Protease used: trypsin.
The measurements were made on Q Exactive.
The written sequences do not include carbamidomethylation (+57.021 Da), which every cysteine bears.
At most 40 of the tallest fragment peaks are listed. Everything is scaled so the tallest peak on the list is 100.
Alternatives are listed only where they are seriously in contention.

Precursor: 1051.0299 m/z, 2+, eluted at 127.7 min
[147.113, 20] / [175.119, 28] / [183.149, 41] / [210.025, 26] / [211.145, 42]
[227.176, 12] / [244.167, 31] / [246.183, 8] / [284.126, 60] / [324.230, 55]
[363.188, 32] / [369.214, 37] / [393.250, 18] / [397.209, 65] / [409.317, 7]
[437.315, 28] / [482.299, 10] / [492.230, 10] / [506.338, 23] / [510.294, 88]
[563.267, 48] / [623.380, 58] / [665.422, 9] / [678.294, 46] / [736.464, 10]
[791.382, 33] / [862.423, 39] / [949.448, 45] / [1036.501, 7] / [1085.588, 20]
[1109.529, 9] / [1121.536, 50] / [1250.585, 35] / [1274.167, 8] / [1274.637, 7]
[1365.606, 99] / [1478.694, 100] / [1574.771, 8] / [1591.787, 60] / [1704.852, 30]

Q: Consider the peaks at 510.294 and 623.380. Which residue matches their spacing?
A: A difference of 113.086 is observed; it matches leucine or isoleucine (L/I), residue mass 113.084.

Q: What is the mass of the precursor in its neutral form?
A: From (m/z − 1.00728) × 2 we get 2100.045 Da.

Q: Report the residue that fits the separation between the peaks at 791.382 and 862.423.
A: The residue mass of alanine (A) is 71.037, which matches the gap of 71.041.

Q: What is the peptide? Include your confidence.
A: DAPILLLDEATSALDAESEK [high, 99%]

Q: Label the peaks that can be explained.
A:
- y1, 147.113
- int. PI-CO, 183.149
- int. PI, 211.145
- int. IL, 227.176
- b3, 284.126
- int. PIL, 324.230
- y3, 363.188
- a4, 369.214
- b4, 397.209
- int. PILL, 437.315
- a5, 482.299
- y4, 492.230
- b5, 510.294
- y5, 563.267
- b6, 623.380
- int. PILLLD, 665.422
- y6, 678.294
- b7, 736.464
- y7, 791.382
- y8, 862.423
- y9, 949.448
- y11, 1121.536
- y12, 1250.585
- y13, 1365.606
- y14, 1478.694
- y15-NH3, 1574.771
- y15, 1591.787
- y16, 1704.852